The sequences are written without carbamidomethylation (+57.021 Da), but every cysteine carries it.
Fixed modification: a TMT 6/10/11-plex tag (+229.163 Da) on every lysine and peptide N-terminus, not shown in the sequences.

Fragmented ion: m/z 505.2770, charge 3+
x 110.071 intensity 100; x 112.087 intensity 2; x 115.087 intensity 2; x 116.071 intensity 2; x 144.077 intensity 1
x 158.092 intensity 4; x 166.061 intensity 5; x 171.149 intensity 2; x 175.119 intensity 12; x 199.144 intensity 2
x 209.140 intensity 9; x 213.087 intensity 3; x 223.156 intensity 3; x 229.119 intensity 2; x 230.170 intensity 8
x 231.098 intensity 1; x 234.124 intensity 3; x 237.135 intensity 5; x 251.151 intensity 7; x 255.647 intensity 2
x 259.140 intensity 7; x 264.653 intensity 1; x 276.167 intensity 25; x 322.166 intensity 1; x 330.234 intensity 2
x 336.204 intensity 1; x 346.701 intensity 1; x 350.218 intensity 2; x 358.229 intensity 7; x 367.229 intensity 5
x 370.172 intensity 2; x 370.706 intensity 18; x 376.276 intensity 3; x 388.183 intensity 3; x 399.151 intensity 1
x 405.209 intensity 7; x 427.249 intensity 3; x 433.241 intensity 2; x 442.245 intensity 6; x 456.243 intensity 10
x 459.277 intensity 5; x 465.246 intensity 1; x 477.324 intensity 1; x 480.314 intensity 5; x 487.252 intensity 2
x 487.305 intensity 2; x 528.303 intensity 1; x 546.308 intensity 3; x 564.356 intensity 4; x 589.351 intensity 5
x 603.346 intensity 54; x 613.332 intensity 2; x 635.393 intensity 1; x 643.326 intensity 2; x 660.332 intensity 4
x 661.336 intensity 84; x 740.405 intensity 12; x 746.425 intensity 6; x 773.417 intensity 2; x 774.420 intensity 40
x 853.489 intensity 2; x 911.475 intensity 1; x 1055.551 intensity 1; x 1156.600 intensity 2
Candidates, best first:
#1 QTSDLHVVETR, 99%
Mods: only the fixed ones | Formula: C61[13C]4H109N18[15N]O22 | Precursor mass error: -0.5 ppm | Backbone bonds with an ion: 9 of 10 | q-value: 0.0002 | From protein: Phospho-2-dehydro-3-deoxyheptonate aldolase (SEB0024, Q935X2) | Taxon: Synechococcus elongatus | Precursor neutral mass: 1512.809 Da
Marked peaks: y1 175.119, y2 276.167, y3 405.209, y5 603.346, y6 740.405, y6²⁺ 370.706, y7 853.489, y7²⁺ 427.249, y9 1055.551, y10 1156.600, b1 358.229, b2 459.277, b3 546.308, b4 661.336, b5 774.420, b6 911.475, b6²⁺ 456.243, y1-NH3 158.092, y2-NH3 259.140, y3-NH3 388.183, y4-NH3 487.252, b2-NH3 442.245, b3-H2O 528.303, b4-H2O 643.326, a1 330.234, a5 746.425, internal VV-CO 171.149, internal VV 199.144, internal HV-CO 209.140, internal ET-H2O 213.087, internal LH-CO 223.156, internal DL 229.119, internal ET 231.098, internal HV 237.135, internal LH 251.151, internal HVV 336.204, internal LHV 350.218, internal DLHV 465.246, imm. H 110.071, imm. R-NH3 112.087, tag ion 230.170

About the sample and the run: The biological material was derived from Synechococcus elongatus PCC 7942 = FACHB-805. The sample: strain: PCC 7942; time: dawn; extract: soluble supernatant fraction. Protein digestion was performed with trypsin. Fragmentation was carried out by HCD, with Orbitrap Fusion Lumos as the instrument.